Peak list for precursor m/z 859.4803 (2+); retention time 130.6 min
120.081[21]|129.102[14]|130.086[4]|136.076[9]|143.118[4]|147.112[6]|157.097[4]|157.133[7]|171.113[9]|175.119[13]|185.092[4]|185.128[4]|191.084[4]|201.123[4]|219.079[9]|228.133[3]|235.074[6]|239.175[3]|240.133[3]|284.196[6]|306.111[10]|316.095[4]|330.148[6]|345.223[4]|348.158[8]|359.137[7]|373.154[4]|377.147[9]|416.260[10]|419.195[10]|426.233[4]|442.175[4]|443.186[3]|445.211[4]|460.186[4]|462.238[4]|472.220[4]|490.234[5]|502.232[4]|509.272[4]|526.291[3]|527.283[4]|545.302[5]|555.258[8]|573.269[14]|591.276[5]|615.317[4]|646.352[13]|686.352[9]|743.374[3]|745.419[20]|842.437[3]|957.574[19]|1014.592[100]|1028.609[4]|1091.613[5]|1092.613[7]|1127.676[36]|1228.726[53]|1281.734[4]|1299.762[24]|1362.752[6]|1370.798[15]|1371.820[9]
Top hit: LSM(+15.99)AATLGVIVTE(+14.02)GGIR
Posterior probability: 45%
Annotation:
- y1 +R, 175.119
- y3 +GI, 345.223
- y5 +E(+14.02)G, 545.302
- y6 +T, 646.352
- y7 +V, 745.419
- y9 +VI, 957.574
- y10 +G, 1014.592
- y11 +L, 1127.676
- y12 +T, 1228.726
- y13 +A, 1299.762
- y14 +A, 1370.798
- b2 +LS, 201.123
- b3 +M(+15.99), 348.158
- b4 +A, 419.195
- b5 +A, 490.234
- b6 +T, 591.276
- b3-H2O, 330.148
- b5-CH4SO, 426.233
- b5-H2O, 472.220
- b6-CH4SO, 527.283
- b6-H2O, 573.269
- b7-H2O, 686.352
- b8-H2O, 743.374
- b9-H2O, 842.437
- a5, 462.238
- internal GV-CO, 129.102
- internal LG-CO, 143.118
- internal GV, 157.097
- internal LG, 171.113
- internal M(+15.99)A-CO, 191.084
- internal M(+15.99)A, 219.079
- internal GGI, 228.133
- internal SM(+15.99), 235.074
- internal SM(+15.99)A, 306.111
- internal SM(+15.99)AA, 377.147

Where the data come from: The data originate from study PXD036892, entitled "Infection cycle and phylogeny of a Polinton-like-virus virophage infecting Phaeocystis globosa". The study isolates and characterises a virophage (PgVV-14T) that co-infects the alga Phaeocystis globosa together with the giant virus PgV-14T. Proteomics was done on purified viral particles, a virophage-only lysate, and infected versus control cells at early, middle and late infection (4, 6 and 8 h). Conditions of this sample: method: Q Exactive HF. The digestion used trypsin. The data were collected using HCD fragmentation.